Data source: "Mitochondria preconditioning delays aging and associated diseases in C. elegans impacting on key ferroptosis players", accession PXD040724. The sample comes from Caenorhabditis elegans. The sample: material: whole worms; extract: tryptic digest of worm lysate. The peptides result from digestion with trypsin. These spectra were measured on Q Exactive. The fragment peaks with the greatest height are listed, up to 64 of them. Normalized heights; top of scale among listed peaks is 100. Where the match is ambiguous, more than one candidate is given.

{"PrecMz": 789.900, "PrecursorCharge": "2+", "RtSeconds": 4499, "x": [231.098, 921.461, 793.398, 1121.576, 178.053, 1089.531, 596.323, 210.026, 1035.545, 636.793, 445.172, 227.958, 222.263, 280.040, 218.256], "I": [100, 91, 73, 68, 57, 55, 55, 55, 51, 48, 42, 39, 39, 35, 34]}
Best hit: TEINSLQFTANGQR
Reliability: probable
Chemical formula: C66H107N21O24
Explained intensity: 39%
Backbone bonds with an ion: 4 of 13
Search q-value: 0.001
Species: Caenorhabditis elegans
Neutral mass: 1577.785 Da
Order not fixed by the main ion series: T1-E2, I3-N4, S5-L6, F8-R14
What each peak is:
y(7)	793.398
y(8)	921.461
y(10)	1121.576
b(2)	231.098